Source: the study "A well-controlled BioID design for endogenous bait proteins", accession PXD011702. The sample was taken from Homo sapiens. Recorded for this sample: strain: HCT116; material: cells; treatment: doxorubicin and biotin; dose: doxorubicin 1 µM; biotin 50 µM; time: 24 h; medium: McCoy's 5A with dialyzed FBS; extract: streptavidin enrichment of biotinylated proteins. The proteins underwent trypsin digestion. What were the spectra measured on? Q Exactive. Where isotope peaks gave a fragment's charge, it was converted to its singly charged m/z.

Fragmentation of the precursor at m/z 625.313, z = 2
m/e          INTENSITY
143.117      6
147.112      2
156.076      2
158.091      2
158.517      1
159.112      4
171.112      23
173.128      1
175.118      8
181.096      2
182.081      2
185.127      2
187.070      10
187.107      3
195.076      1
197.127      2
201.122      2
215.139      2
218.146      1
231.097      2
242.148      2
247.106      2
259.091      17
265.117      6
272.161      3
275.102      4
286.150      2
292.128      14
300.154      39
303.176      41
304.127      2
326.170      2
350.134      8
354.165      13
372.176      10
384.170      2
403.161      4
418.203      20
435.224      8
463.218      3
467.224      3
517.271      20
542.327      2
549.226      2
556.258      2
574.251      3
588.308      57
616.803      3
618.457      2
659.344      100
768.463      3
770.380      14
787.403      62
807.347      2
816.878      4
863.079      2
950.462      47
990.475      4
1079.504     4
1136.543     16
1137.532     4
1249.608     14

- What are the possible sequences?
  * LGEYQAAVDGAR: very strong

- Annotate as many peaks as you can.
  a2 = 143.117 | y1-NH3 = 158.091 | b2 = 171.112 | y1 = 175.118 | int(GE) = 187.070 | int(AAV) = 242.148 | a3 = 272.161 | y3-NH3 = 286.150 | int(YQ) = 292.128 | b3 = 300.154 | y3 = 303.176 | int(GEY) = 350.134 | y4 = 418.203 | a4 = 435.224 | b4 = 463.218 | y9-NH3 2+ = 467.224 | y5 = 517.271 | b5-NH3 = 574.251 | y6 = 588.308 | p-NH3 2+ = 616.803 | y7 = 659.344 | y8-NH3 = 770.380 | y8 = 787.403 | y9 = 950.462 | y10 = 1079.504 | p = 1249.608

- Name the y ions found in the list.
  y1, y3, y4, y5, y6, y7, y8, y9 and y10.

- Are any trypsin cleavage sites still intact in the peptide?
  No missed sites.